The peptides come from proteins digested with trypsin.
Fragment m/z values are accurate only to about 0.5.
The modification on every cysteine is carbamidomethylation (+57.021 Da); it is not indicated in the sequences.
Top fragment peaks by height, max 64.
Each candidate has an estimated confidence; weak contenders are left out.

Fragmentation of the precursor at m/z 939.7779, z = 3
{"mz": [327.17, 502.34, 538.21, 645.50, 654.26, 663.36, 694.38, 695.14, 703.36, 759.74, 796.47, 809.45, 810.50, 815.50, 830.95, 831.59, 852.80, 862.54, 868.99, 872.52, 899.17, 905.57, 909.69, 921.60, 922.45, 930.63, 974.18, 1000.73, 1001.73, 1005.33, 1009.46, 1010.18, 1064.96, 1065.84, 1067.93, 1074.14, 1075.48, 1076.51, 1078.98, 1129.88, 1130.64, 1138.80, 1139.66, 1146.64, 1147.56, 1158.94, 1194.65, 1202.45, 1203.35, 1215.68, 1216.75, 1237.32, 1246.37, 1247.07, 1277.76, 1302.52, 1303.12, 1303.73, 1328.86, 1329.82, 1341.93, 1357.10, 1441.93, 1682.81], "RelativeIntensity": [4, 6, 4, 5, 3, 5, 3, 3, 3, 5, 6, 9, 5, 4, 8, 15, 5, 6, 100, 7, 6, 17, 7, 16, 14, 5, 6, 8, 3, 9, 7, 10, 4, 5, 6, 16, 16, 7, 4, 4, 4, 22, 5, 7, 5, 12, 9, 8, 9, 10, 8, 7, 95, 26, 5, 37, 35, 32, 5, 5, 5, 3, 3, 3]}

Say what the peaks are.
{"y4": 502.34, "y6 +FC": 809.45, "y8 +HE": 1075.48, "y9 +A": 1146.64, "y10 +M": 1277.76, "y11^2+ +Q": 703.36, "y14^2+ +K(+8)YL": 909.69, "y15^2+ +E": 974.18, "y16^2+ +A": 1009.46, "y17^2+ +E": 1074.14, "y18^2+ +E": 1138.80, "y20^2+ +SQ": 1246.37, "y21^2+ +I": 1302.52, "y21^3+": 868.99, "b3 +NVI": 327.17, "b17^2+": 1005.33, "b19^2+ +FC": 1158.94, "y7-NH3": 921.60, "y11-H2O^2+": 694.38, "y20-H2O^2+": 1237.32, "b9 or y16-H2O^2+": 1000.73, "y6 isotope": 810.50, "y8 isotope": 1076.51, "y9 isotope": 1147.56}

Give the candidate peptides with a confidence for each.
NVISQEEAEK(+8)YLQMAHEFCPYSK(+8) (prob. 0.99)

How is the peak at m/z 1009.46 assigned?
Peak m/z 1009.46 -> y16^2+: the last 16 residues (AEKYLQMAHEFCPYSK), charge 2+.

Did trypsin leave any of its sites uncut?
Missed cleavages: none.